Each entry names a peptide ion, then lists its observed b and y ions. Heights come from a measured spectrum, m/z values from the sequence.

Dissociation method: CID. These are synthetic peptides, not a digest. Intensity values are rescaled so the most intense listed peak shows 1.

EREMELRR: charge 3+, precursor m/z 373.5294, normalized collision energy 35
175.119, 0.14 (y1)
222.656, 1.00 (y3^2)
286.151, 0.01 (b2)
287.177, 0.02 (y4^2)
331.220, 0.38 (y2)
352.697, 0.16 (y5^2)
415.194, 0.05 (b3)
417.219, 0.09 (y6^2)
472.735, 0.09 (b7^2)
546.234, 0.04 (b4)
675.277, 0.23 (b5)

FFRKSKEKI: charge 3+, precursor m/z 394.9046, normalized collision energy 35
132.102, 0.03 (y1)
260.197, 0.02 (y2)
290.174, 0.03 (b4^2)
302.687, 0.05 (y5^2)
333.690, 0.03 (b5^2)
366.734, 0.04 (y6^2)
389.239, 1.00 (y3)
444.785, 0.07 (y7^2)
451.245, 0.01 (b3)
462.259, 0.07 (b7^2)
517.334, 0.08 (y4)
518.319, 0.23 (y8^2)
526.306, 0.54 (b8^2)
579.340, 0.06 (b4)
604.366, 0.03 (y5)
794.467, 0.02 (b6)
923.510, 0.02 (b7)

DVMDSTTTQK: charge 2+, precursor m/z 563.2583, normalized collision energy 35
215.103, 0.32 (b2)
275.171, 0.04 (y2)
333.177, 0.01 (y6^2)
346.143, 0.17 (b3)
376.219, 0.14 (y3)
456.211, 0.70 (y8^2)
461.170, 0.15 (b4)
477.267, 0.18 (y4)
505.745, 0.09 (y9^2)
548.202, 0.34 (b5)
578.314, 0.14 (y5)
649.250, 0.08 (b6)
665.346, 0.27 (y6)
750.297, 0.07 (b7)
780.373, 0.62 (y7)
851.345, 0.04 (b8)
911.414, 1.00 (y8)
979.404, 0.09 (b9)

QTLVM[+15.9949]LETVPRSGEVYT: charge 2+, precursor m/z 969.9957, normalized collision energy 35
442.266, 0.02 (b4)
686.369, 0.01 (b12^2)
702.385, 0.02 (b6)
749.366, 0.01 (y13^2)
779.401, 0.05 (b14^2)
811.394, 0.04 (y7)
828.935, 0.12 (b15^2)
831.428, 0.04 (b7)
905.966, 0.01 (y16^2)
908.447, 1.00 (y8)
910.467, 0.11 (b16^2)
932.476, 0.05 (b8)
1007.516, 0.12 (y9)
1031.544, 0.15 (b9)
1108.563, 0.14 (y10)
1237.606, 0.10 (y11)
1284.698, 0.02 (b11)
1350.690, 0.07 (y12)
1497.725, 0.08 (y13)
1557.794, 0.01 (b14)
1596.794, 0.03 (y14)

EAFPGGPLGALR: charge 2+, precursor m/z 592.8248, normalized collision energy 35
201.087, 0.05 (b2)
288.203, 0.03 (y2)
348.155, 0.11 (b3)
359.240, 0.02 (y3)
416.262, 0.05 (y4)
419.251, 1.00 (y9^2)
492.785, 0.36 (y10^2)
559.251, 0.01 (b6)
626.398, 0.06 (y6)
683.420, 0.04 (y7)
740.441, 0.05 (y8)
837.494, 0.61 (y9)